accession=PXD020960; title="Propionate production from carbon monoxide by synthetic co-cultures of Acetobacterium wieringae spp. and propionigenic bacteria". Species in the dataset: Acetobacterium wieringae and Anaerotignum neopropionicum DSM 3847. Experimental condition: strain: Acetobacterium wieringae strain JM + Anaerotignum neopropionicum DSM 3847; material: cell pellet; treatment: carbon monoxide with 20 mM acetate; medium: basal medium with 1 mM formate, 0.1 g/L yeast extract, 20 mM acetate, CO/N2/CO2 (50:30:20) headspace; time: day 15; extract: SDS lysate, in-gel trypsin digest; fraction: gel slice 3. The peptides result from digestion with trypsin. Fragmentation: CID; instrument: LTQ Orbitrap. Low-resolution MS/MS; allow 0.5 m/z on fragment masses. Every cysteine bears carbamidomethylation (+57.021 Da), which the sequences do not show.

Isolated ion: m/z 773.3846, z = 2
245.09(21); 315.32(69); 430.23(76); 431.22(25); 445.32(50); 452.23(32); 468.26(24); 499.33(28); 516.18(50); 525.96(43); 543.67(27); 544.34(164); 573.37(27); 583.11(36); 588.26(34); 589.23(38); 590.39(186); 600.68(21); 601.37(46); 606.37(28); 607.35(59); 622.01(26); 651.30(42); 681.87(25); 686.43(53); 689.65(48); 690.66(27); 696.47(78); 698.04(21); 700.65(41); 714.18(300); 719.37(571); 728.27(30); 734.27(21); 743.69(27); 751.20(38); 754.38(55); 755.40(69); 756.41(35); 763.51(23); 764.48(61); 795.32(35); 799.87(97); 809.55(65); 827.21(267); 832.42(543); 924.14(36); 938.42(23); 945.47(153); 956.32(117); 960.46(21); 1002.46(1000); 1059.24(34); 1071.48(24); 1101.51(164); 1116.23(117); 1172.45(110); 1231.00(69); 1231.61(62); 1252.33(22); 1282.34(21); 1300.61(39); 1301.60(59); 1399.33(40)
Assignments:
- y3, 315.32
- y4, 430.23
- y5, 590.39
- y6, 719.37
- y7, 832.42
- y8, 945.47
- y9, 1002.46
- y10, 1101.51
- y11, 1172.45
- y12, 1301.60
- y12^2, 651.30
- b2, 245.09
- b4, 445.32
- b5, 544.34
- b6, 601.37
- b7, 714.18
- b8, 827.21
- b9, 956.32
- b10, 1116.23
- b11, 1231.61
- b7-H2O, 696.47
- b8-H2O, 809.55
- b9-H2O, 938.42
- a5, 516.18
- a12, 1300.61
- p-H2O^2, 764.48
- y4 iso1, 431.22
ID: LMEAVGLIECDPAK
Match probability: 0.99
Modified residues: only the fixed ones; Calculated mass: 1544.7579 Da; Explained intensity: 77%; Backbone bonds with an ion: 10 of 13; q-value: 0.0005; Source protein: D-methionine-binding lipoprotein MetQ (metQ, A0A136WEB0); Taxon: Anaerotignum neopropionicum; Order taken from the database: L1-M2, P12-K14